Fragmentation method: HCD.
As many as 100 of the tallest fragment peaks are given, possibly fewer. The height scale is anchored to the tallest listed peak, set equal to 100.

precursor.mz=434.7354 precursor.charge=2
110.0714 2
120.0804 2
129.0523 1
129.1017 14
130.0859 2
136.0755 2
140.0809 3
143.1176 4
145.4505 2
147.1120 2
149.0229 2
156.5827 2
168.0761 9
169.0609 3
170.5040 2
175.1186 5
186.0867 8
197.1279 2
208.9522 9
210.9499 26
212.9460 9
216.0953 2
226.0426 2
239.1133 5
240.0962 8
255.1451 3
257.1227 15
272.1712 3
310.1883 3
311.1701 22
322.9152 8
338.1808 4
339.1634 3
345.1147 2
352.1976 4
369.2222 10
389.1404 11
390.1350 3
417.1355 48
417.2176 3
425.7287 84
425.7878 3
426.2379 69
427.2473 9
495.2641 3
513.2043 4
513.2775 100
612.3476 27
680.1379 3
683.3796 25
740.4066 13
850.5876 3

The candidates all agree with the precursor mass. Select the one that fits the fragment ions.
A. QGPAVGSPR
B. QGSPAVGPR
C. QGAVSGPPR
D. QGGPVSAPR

Choice C (QGAVSGPPR). Number of matched b and y ions: 5 for A, 5 for B, 10 for C and 5 for D.

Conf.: high
Peak assignments: {"168.0761": "b2-H2O+", "169.0609": "b2-NH3+", "175.1186": "y1+", "186.0867": "b2+", "239.1133": "b3-H2O+", "240.0962": "b3-NH3+", "255.1451": "y2-NH3+", "257.1227": "b3+", "272.1712": "y2+", "338.1808": "b4-H2O+", "339.1634": "b4-NH3+", "352.1976": "y3-NH3+", "369.2222": "y3+", "425.7287": "p-H2O++", "426.2379": "y4+", "495.2641": "y5-H2O+", "513.2775": "y5+", "612.3476": "y6+", "683.3796": "y7+", "740.4066": "y8+"}